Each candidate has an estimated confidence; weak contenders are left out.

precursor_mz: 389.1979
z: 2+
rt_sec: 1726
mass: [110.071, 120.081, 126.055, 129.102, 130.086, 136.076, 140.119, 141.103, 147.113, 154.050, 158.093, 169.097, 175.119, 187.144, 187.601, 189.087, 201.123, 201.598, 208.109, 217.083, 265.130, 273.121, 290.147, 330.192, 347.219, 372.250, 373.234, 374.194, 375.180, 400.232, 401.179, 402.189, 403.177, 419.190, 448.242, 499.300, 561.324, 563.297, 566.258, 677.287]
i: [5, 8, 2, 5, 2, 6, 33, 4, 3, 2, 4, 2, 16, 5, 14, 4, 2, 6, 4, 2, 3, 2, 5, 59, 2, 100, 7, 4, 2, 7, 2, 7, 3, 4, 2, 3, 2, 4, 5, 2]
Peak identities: y1 = 175.119, y4 = 400.232, y5 = 563.297, y1-NH3 = 158.093, immonium Y = 136.076
What it could be:
1) VDYPAGR, 0.90
Mods: none; Calculated monoisotopic mass: 776.3817 Da; Matched intensity: 10%; From protein: Peptidase M20 dimerisation domain-containing protein (Rv2522c, I6X4J0); Residues: 272-278; Protein's organism: Mycobacterium tuberculosis; Precursor neutral mass: 776.381 Da; Order not shown by the fragments: V1-D2, P4-G6

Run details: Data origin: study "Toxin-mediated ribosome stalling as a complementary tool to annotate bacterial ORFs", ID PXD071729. The sample originates from Mycobacterium tuberculosis H37Rv. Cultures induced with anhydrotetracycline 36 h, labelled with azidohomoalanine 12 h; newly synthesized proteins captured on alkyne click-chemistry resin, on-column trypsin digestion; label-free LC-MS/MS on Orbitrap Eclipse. The proteins underwent trypsin digestion. Mass spectrometer used: Orbitrap Eclipse.